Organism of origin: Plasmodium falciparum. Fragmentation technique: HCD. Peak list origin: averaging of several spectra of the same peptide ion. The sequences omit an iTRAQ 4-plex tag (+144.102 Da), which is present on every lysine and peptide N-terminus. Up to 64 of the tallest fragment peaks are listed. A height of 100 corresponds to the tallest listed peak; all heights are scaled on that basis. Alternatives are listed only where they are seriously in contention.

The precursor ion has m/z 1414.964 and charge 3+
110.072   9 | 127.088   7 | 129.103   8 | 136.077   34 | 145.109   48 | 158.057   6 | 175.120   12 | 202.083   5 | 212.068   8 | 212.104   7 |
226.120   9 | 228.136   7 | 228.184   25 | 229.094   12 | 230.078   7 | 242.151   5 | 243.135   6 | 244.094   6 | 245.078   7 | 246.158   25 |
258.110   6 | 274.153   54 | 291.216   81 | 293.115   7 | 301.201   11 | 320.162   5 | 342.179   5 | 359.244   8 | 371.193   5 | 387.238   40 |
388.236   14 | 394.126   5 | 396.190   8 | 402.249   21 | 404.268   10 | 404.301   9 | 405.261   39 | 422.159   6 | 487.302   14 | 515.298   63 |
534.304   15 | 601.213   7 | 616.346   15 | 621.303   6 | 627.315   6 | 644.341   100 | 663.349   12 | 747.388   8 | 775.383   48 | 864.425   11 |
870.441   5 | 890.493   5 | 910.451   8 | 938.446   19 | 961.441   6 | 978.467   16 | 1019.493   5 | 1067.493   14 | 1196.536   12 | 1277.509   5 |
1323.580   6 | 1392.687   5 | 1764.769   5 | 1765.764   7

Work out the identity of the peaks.
y1 at 291.216; y2 at 405.261; y3 at 534.304; y4 at 663.349; y6 at 864.425; y7 at 978.467; y10 at 1323.580; y14 at 1764.769; b1 at 274.153; b2 at 387.238; b3 at 515.298; b4 at 644.341; b5 at 775.383; b6 at 938.446; b7 at 1067.493; b8 at 1196.536; y2-NH3 at 388.236; y7-NH3 at 961.441; b4-NH3 at 627.315; a1 at 246.158; a2 at 359.244; a3 at 487.302; a4 at 616.346; a5 at 747.388; a6 at 910.451; int. NS at 202.083; int. NI at 228.136; int. NN at 229.094; int. DN at 230.078; int. LQ at 242.151; int. IE at 243.135; int. QD at 244.094; int. DE at 245.078; int. QE at 258.110; int. YE at 293.115; int. NNI at 342.179; int. LQE at 371.193; int. YDD at 394.126; int. EK at 402.249; int. YEE at 422.159; imm Y at 136.077; cleaved tag at 145.109; y14 isotope at 1765.764

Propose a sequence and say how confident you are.
ELQEMYEEYDDFNNIEKPTQDETDNSNEENK
Confidence in the match: 99%

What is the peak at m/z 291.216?
m/z 291.216 = y1; the last residue (K), charge 1+.

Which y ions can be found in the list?
y1, y2, y3, y4, y6, y7, y10 and y14.

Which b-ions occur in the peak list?
b1, b2, b3, b4, b5, b6, b7 and b8.